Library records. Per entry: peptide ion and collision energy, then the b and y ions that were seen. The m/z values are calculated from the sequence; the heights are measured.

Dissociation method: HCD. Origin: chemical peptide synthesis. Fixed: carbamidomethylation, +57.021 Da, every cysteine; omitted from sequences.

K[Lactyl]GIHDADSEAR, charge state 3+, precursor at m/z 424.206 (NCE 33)
'900.381','148' y8
'809.379','67' b7
'763.322','759' y7
'694.352','42' b6
'648.295','598' y6
'623.315','157' b5
'577.258','698' y5
'535.747','215' y10++
'508.288','115' b4
'462.231','867' y4
'450.694','754' y8++
'405.193','97' b7++
'375.199','207' y3
'371.229','274' b3
'347.680','51' b6++
'312.161','767' b5++
'258.145','191' b2
'254.648','467' b4++
'246.156','999' y2
'175.119','439' y1

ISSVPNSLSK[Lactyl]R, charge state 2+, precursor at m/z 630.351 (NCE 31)
'1146.611','50' y10
'1059.579','22' y9
'972.547','23' y8
'873.479','999' y7
'798.436','26' b8
'776.426','54' y6
'662.383','57' y5
'575.351','19' y4
'486.777','73' y8++
'462.267','17' y3
'437.243','256' y7++
'387.224','38' b4
'375.235','13' y2
'288.155','126' b3
'201.123','138' b2
'175.119','164' y1

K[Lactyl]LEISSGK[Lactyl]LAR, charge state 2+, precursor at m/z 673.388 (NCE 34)
'1145.652','226' y10
'1032.568','999' y9
'903.526','457' y8
'790.442','688' y7
'787.420','8' b7
'703.410','178' y6
'643.366','12' b5
'616.378','84' y5
'559.356','25' y4
'556.334','19' b4
'443.250','441' b3
'359.240','38' y3
'314.207','349' b2
'246.156','39' y2
'175.119','111' y1

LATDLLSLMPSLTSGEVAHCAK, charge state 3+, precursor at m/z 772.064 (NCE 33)
'1356.658','999' y13
'1259.605','191' y12
'1172.573','142' y11
'1059.489','554' y10
'958.441','318' y9
'871.409','274' y8
'744.353','312' y14++
'685.345','130' y6
'678.832','992' y13++
'630.306','142' y12++
'586.277','132' y5
'515.240','225' y4
'514.287','135' b5
'401.203','272' b4
'378.181','201' y3
'185.128','646' b2
'147.113','619' y1

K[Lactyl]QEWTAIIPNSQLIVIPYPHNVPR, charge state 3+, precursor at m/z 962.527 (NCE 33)
'1844.018','78' y16
'1417.831','81' y12
'1304.747','177' y11
'1191.663','324' y10
'1092.595','302' y9
'1042.557','161' b8
'979.511','999' y8
'929.473','95' b7
'816.389','71' b6
'719.395','148' y6
'490.259','44' y8++
'485.283','30' y4
'458.225','169' b3
'360.201','49' y6++
'329.182','208' b2
'272.172','110' y2
'175.119','134' y1

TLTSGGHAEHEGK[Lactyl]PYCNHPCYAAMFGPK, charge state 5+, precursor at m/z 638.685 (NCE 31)
'1812.766','11' y15
'1024.948','71' b18++
'929.734','13' y24+++
'906.886','63' y15++
'884.433','121' y8
'847.362','52' b22+++
'819.381','15' b15++
'776.828','147' y13++
'769.329','45' b20+++
'725.358','9' b8
'721.370','254' y7
'696.813','43' y12++
'689.323','13' b13++
'671.632','44' y16+++
'650.333','76' y6
'589.265','230' b12++
'579.296','150' y5
'560.755','13' b11++
'522.736','16' y9++
'492.236','51' b14+++
'448.255','115' y4
'363.182','33' b8++
'331.158','31' b10+++
'325.670','56' y6++
'316.187','72' b3
'301.187','433' y3
'244.166','346' y2
'215.139','999' b2
'147.113','363' y1

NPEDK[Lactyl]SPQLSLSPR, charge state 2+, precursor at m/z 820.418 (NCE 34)
'1465.717','246' b13
'1299.690','183' y11
'1184.663','223' y10
'1168.548','83' b10
'1081.516','70' b9
'984.547','440' y9
'897.515','540' y8
'656.289','62' b5
'559.320','70' y5
'472.288','79' y4
'456.173','64' b4
'341.146','82' b3
'272.172','109' y2
'212.103','81' b2
'175.119','999' y1

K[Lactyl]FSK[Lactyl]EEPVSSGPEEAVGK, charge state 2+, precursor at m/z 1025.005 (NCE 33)
'1701.818','172' y16
'1414.670','244' y14
'1285.627','265' y13
'1156.584','999' y12
'960.463','547' y10
'893.425','113' b6
'873.431','259' y9
'786.399','260' y8
'729.378','155' y7
'435.224','551' b3
'374.240','149' y4
'348.192','366' b2
'303.203','165' y3
'204.134','252' y2
'147.113','133' y1

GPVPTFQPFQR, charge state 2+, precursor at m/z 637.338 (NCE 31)
'1119.595','48' y9
'1020.526','999' y8
'923.473','170' y7
'824.430','8' b8
'822.426','237' y6
'727.377','15' b7
'675.357','116' y5
'608.827','10' y10++
'599.319','8' b6
'547.299','370' y4
'510.767','430' y8++
'462.240','6' y7++
'452.250','6' b5
'450.246','8' y3
'411.716','4' y6++
'351.203','14' b4
'338.182','10' y5++
'303.178','18' y2
'254.150','157' b3
'175.119','108' y1
'155.081','903' b2

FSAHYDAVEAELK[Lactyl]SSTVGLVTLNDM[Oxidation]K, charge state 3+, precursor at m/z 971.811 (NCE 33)
'1533.722','120' b13
'1380.704','213' y13
'1333.606','633' b12
'1293.672','111' y12
'1220.522','729' b11
'1206.640','121' y11
'1105.592','232' y10
'1091.479','400' b10
'1039.507','999' b19++
'1020.442','358' b9
'1006.524','749' y9
'949.502','115' y8
'891.400','495' b8
'836.418','294' y7
'810.881','127' b14++
'792.331','186' b7
'737.350','666' y6
'636.302','144' y5
'610.765','112' b11++
'523.218','405' y4
'409.175','140' y3
'294.148','272' y2
'147.113','340' y1